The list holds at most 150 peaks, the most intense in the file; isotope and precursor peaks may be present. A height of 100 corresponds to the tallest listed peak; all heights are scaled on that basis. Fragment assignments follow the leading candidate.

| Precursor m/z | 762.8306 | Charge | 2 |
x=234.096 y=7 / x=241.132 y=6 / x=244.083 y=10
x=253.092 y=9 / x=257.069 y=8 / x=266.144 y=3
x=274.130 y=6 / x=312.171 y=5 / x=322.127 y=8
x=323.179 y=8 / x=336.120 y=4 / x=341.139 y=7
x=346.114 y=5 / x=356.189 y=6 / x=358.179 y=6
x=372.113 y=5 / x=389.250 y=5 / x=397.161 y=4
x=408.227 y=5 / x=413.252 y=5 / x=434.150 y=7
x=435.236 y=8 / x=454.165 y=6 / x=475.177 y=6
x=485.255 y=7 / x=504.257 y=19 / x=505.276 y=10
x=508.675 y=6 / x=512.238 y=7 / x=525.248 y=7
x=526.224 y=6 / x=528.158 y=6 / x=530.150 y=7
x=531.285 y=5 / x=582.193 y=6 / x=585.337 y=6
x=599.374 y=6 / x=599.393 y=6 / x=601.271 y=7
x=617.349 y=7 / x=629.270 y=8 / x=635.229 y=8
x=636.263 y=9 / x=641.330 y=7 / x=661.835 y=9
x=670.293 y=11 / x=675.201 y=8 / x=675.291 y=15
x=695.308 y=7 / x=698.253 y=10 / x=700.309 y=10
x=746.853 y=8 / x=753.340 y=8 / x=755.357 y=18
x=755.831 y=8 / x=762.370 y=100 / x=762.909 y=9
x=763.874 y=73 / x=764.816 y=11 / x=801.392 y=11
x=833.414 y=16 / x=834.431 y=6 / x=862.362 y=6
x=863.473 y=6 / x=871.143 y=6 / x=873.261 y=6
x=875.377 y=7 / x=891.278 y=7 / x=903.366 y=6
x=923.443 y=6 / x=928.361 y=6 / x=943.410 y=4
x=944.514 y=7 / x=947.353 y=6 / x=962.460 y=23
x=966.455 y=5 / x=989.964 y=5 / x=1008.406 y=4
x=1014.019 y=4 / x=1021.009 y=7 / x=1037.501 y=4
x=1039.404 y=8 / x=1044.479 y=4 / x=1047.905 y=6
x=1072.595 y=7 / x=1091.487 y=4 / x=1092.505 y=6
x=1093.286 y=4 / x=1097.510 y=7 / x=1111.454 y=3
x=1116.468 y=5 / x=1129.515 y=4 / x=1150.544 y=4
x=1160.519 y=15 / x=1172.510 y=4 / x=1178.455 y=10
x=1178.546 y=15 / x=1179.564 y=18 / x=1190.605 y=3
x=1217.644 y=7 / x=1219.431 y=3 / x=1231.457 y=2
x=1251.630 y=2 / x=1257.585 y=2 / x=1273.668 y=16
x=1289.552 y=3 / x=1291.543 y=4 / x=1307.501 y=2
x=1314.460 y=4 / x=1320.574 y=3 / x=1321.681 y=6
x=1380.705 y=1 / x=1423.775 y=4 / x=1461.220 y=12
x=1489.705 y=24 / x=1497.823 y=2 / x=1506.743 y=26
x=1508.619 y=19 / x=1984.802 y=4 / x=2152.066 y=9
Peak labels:
- y_4, 504.257
- y_5, 617.349
- y_7, 833.414
- y_8, 962.460
- y_9, 1091.487
- y_10, 1178.546
- b_3, 434.150
- y_10-H2O, 1160.519
- y_11-H2O, 1320.574
Rank 1: WC[Carbamidomethyl]SEEDTLELDK
Estimated confidence: 85%
Lower-ranked matches: anything else (15%)
Calculated mass: 1523.6450 Da
Share of listed intensity explained: 10%
Bonds covered: 6 of 11
Organism: Mus musculus
Measured neutral mass: 1523.647 Da
Order taken from the database: W1-C2, D6-T7, E9-K12

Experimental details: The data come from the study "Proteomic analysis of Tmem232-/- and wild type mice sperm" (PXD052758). Sample from Mus musculus. The study asks how loss of the transmembrane protein TMEM232 causes immotile, malformed sperm and male infertility in mice. Sperm from caudal epididymides of three Tmem232 knockout and three wild-type adult mice were compared by TMT-labelled quantitative proteomics. Sample conditions: material: sperm from caudal epididymis; time: 8 weeks old; multiplexed genotypes: Tmem232 knockout and wild type. The protease used was trypsin. MS used: timsTOF Pro. Peaks come from MaxQuant's processed lists, in which most multiply charged fragments are given as 1+.